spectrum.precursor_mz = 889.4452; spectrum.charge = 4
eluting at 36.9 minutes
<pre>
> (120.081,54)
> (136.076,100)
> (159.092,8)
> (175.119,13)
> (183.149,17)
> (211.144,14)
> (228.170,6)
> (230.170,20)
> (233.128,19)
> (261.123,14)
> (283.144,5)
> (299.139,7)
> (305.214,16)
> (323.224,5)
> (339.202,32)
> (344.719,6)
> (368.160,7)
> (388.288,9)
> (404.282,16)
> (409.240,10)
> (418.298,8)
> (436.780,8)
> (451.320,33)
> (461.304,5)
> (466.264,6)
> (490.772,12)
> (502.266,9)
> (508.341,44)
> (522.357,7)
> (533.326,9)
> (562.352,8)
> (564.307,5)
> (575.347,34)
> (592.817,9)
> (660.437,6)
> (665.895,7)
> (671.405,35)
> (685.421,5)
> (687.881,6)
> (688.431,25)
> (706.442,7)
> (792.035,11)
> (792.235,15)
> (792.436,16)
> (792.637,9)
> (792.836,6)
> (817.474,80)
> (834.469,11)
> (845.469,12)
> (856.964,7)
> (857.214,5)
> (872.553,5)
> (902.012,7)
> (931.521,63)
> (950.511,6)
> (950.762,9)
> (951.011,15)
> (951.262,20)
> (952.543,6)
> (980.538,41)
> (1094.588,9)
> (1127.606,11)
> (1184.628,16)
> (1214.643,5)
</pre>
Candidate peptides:
1. [TMTpro]-VGNIEYFGMGGYYGFPLQYYPYYGK[TMTpro] (prob. 0.99)
Mods: a TMTpro tag on the N-terminus and a TMTpro tag on K25 | Molecular formula: C161[13C]14H238N30[15N]4O43S | Monoisotopic mass: 3553.7554 Da | Mass error: -1.0 ppm | Protein's organism: Mus musculus | Order not fixed by the main ion series: M9-Y19
Fragment assignments: imm. F = 120.081; imm. Y = 136.076; internal-PL-CO = 183.149; internal-PL = 211.144; internal-YP-CO = 233.128; internal-YP = 261.123; cleaved tag = 305.214; internal-PLQ = 339.202; internal-YFG = 368.160; b1 = 404.282; y1 = 451.320; b2 = 461.304; y5²⁺ = 466.264; internal-PLQY = 502.266; y2 = 508.341; b3 = 575.347; a4 = 660.437; y3 = 671.405; b4 = 688.431; b5 = 817.474; y4 = 834.469; y5 = 931.521; a6 = 952.543; b6 = 980.538; y6 = 1094.588; b7 = 1127.606; b8 = 1184.628

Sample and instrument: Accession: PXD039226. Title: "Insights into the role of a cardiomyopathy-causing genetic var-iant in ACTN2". Derived from Mus musculus. Recorded for this sample: strain: C57BL/6J; material: embryonic heart ventricle; time: embryonic day 15.5; multiplexed genotypes: wild type and homozygous Actn2 p.Met228Thr (6 each). Protease: trypsin. Mass spectrometer used: Q Exactive HF.